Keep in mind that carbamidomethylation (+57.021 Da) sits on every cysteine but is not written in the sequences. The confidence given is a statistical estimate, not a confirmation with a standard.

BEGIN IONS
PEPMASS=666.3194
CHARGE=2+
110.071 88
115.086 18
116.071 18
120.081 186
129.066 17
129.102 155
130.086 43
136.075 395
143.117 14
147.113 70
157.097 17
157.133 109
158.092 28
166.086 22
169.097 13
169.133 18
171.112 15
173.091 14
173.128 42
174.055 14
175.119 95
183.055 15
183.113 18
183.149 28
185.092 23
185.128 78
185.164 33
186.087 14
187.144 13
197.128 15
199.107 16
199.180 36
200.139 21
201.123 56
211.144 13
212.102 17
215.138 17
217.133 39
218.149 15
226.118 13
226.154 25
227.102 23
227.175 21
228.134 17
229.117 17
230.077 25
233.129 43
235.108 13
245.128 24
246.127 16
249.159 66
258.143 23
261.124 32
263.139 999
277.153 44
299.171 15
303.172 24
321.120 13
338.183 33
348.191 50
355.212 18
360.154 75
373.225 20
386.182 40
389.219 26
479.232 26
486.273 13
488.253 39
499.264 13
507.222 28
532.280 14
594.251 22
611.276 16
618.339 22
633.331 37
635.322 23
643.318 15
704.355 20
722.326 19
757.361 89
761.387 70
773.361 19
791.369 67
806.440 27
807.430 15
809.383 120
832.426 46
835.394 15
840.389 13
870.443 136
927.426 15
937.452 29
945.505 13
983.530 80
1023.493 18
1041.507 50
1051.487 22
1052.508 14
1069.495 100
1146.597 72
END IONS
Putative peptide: KPFDFSSPYPF
Confidence: secure, 99%
Modified residues: none
Formula: C67H86N12O17
Theoretical neutral mass: 1330.6234 Da
Mass error: +0.6 ppm
Explained intensity: 48%
Peptide ends: one end was not made by the enzyme
Interpreted peaks: immonium F 120.081, immonium Y 136.075, int SP-CO 157.097, y1 166.086, int SP 185.092, b2 226.154, int PY-CO 233.129, int FS 235.108, y2-H2O 245.128, int PY 261.124, y2 263.139, b3-H2O 355.212, int PFD 360.154, b3 373.225, b4 488.253, int PFDF 507.222, int PFDFS 594.251, b5 635.322, b7-H2O 791.369, b7 809.383, a9 1041.507, b9-H2O 1051.487, b9 1069.495

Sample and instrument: The study's record names Spodoptera frugiperda and Trichoplusia ni. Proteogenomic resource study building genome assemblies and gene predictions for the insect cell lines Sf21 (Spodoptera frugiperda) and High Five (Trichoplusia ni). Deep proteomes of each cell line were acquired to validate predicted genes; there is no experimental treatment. The sample: strain: Sf21; material: cells; extract: tryptic peptides, high pH reversed-phase prefractionated; method: MaxQuant Andromeda peak list, HCD FTMS. Protease used: trypsin. Fragment peaks have been charge-reduced to 1+ wherever their charge could be determined.